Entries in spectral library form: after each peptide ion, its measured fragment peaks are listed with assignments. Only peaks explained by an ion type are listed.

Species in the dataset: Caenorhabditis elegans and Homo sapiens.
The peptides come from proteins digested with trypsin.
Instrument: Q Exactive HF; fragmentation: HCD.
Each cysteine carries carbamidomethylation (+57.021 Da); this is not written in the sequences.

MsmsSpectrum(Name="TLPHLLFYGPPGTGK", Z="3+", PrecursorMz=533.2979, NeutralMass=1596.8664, peak_list={110.0716: (11, "imm. H"), 120.0811: (100, "imm. F"), 127.0867: (9, "GP-CO internal"), 129.1025: (11, "y1-H2O"), 130.0866: (8, "y1-NH3"), 136.0758: (57, "imm. Y"), 147.1130: (12, "y1"), 155.0813: (9, "GP internal"), 173.0926: (4, "y4-NH3^2+"), 183.1493: (7, "LP-CO internal"), 187.1442: (49, "a2"), 204.1343: (6, "y2"), 207.1263: (4, "PH-CO internal"), 211.1440: (4, "LP internal"), 215.1386: (8, "b2"), 233.1649: (47, "LF-CO internal"), 235.1196: (39, "PH internal"), 251.1480: (4, "HL internal"), 261.1593: (8, "LF internal"), 278.6578: (12, "y6^2+"), 305.1823: (4, "y3"), 348.2024: (12, "LPH internal"), 362.2042: (4, "y4"), 441.2477: (5, "y5-H2O"), 449.2487: (3, "b4"), 459.2564: (26, "y5"), 461.2874: (6, "LPHL internal"), 538.2990: (4, "y6-H2O"), 556.3099: (22, "y6"), 562.3367: (5, "b5"), 595.3165: (3, "y7-H2O"), 613.3317: (21, "y7"), 675.4177: (4, "b6"), 776.3893: (6, "y8"), 822.4896: (3, "b7"), 923.4581: (4, "y9")})
Certainty: very strong, 99%